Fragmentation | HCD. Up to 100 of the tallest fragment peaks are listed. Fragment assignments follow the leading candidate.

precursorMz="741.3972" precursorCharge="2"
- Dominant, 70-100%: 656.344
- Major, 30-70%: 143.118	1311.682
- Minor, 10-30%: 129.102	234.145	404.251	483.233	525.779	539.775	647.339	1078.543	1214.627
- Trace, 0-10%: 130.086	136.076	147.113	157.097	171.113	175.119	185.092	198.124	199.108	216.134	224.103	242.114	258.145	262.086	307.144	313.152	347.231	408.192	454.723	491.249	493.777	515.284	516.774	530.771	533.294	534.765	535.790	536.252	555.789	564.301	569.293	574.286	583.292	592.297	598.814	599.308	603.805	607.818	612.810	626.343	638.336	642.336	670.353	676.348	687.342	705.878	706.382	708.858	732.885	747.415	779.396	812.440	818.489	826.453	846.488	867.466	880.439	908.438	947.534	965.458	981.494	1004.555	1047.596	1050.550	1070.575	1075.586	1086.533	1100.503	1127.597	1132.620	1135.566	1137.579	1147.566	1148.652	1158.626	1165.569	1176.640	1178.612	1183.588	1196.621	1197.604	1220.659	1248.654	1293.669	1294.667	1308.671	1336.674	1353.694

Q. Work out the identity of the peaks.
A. 147.113 is y1, 234.145 is y2, 347.231 is y3, 404.251 is y4, 533.294 is y5, 670.353 is y6, 826.453 is y7, 1070.575 is y9, 535.790 is y9^2, 1127.597 is y10, 564.301 is y10^2, 1214.627 is y11, 607.818 is y11^2, 1311.682 is y12, 705.878 is y13^2, 171.113 is b2, 656.344 is b7, 812.440 is b8, 1078.543 is b10, 539.775 is b10^2, 1135.566 is b11, 1248.654 is b12, 129.102 is y1-H2O, 130.086 is y1-NH3, 216.134 is y2-H2O, 515.284 is y5-H2O, 555.789 is y10-NH3^2, 1196.621 is y11-H2O, 1197.604 is y11-NH3, 598.814 is y11-H2O^2, 599.308 is y11-NH3^2, 1293.669 is y12-H2O, 647.339 is y12-H2O^2, 638.336 is b7-H2O, 530.771 is b10-H2O^2, 143.118 is a2, 1050.550 is a10, 1220.659 is a12, 732.885 is parent-NH3^2, 157.097 is internal PS-CO, 185.092 is internal PS, 224.103 is internal PSG-H2O, 242.114 is internal PSG, 258.145 is internal GLS, 642.336 is internal PSGPFR, 706.382 is y13^2 13C, 1294.667 is y12-H2O 13C

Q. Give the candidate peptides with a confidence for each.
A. AVPSGPFRHEGLSK
How sure: 99%

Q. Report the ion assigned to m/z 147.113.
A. m/z 147.113 corresponds to y1, i.e. the last residue (K), charge 1+.

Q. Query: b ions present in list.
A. b2, b7, b8, b10, b11 and b12.

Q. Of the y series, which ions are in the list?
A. y1, y2, y3, y4, y5, y6, y7, y9, y10, y11, y12 and y13.